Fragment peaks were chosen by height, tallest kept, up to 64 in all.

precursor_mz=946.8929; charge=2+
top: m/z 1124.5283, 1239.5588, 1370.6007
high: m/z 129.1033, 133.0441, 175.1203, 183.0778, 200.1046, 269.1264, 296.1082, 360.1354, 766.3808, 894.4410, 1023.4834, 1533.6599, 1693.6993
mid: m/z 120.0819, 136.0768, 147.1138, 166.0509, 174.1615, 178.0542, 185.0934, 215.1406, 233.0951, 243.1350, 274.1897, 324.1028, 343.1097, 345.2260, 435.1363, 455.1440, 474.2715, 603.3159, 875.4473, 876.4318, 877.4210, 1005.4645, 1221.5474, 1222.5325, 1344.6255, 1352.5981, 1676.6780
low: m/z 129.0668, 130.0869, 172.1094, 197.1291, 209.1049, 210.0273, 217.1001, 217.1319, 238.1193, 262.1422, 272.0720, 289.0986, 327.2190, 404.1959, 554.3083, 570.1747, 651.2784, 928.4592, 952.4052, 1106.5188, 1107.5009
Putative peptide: AQC(cam)YMDTEQYEEAVR - almost certain, 99%
Modified residues: carbamidomethylation on C3
Molecular formula: C78H117N21O30S2
Calculated mass: 1891.7717 Da
Mass error: -0.2 ppm
Explained intensity: 78%
Backbone bonds with an ion: 13 of 14
From protein: DnaJ homolog subfamily C member 7 (DNAJC7, Q99615)
Organism: Homo sapiens
Observed mass: 1891.771 Da
Fragment annotation: 1370.60: y11, 1239.56: y10, 1124.53: y9, 200.10: b2, 1533.66: y12, 296.11: internal C(cam)Y-28, 1693.70: y13, 175.12: y1, 360.14: b3, 894.44: y7, 766.38: y6, 1023.48: y8, 183.08: b2-17, 133.04: immonium C(cam), 474.27: y4, 324.10: internal C(cam)Y, 136.08: immonium Y, 345.23: y3, 603.32: y5, 455.14: internal C(cam)YM, 343.11: b3-17, 1221.55: y10-18, 876.43: y7-18, 1005.46: y8-18, 1676.68: y13-17, 1352.60: y11-18, 274.19: y2, 1222.53: y10-17, 289.10: internal QC(cam), 327.22: y3-18, 1106.52: y9-18, 570.17: internal C(cam)YMD, 1107.50: y9-17, 172.11: a2

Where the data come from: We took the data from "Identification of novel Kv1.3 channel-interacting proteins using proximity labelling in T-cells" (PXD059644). Origin (species): Homo sapiens. Recorded for this sample: strain: Jurkat clone E6-1; material: cells; medium: RPMI-1640 with 10% FBS. Digestion enzyme: trypsin. The data come from Q Exactive. Peaks come from MaxQuant's processed lists, in which most multiply charged fragments are given as 1+.